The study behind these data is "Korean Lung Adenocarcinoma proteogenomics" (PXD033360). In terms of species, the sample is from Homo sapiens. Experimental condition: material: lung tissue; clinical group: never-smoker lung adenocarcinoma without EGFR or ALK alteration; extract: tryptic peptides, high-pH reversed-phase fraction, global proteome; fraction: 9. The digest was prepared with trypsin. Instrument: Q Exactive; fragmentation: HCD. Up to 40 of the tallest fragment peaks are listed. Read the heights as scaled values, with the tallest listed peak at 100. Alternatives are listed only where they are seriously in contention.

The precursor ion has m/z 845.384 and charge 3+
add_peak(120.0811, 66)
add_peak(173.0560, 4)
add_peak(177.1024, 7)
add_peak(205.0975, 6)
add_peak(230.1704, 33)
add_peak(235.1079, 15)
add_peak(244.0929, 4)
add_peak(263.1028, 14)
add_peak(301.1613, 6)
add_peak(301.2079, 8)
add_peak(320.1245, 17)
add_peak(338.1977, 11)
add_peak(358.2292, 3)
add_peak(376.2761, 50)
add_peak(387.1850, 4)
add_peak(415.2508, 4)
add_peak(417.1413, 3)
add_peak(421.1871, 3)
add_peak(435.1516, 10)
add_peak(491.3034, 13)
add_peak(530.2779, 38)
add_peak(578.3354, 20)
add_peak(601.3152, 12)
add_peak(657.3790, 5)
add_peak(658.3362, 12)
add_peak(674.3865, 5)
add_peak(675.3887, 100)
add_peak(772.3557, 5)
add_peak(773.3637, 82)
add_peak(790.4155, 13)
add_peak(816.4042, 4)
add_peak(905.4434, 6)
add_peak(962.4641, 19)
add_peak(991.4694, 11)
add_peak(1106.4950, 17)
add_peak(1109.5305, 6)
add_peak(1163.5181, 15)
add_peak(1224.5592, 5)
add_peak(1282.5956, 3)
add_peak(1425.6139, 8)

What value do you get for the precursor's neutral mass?
Subtract 1.00728 from the m/z and multiply the result by 3: 2533.130 Da.

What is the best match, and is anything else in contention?
- [TMT6plex]-AGGDAGDAFDGFDFGDDPSDK[TMT6plex] (99%)

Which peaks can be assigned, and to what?
120.08 → F immonium
173.06 → internal-GD
177.10 → internal-GF-CO
205.10 → internal-GF
230.17 → whole tag
235.11 → internal-FD-CO
244.09 → internal-GDA
263.10 → internal-FD
301.21 → b1
320.12 → internal-FDG
338.20 → y4(2+)
358.23 → b2
376.28 → y1
415.25 → b3
435.15 → internal-DGFD
491.30 → y2
530.28 → b4
578.34 → y3
601.32 → b5
657.38 → y4-H2O
658.34 → b6
675.39 → y4
773.36 → b7
790.42 → y5
905.44 → y6
962.46 → y7
991.47 → b9
1106.50 → b10
1109.53 → y8
1163.52 → b11
1224.56 → y9
1425.61 → b13

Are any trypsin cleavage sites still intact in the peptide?
Zero missed sites.

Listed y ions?
y1, y2, y3, y4, y5, y6, y7, y8 and y9.

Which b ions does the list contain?
b1, b2, b3, b4, b5, b6, b7, b9, b10, b11 and b13.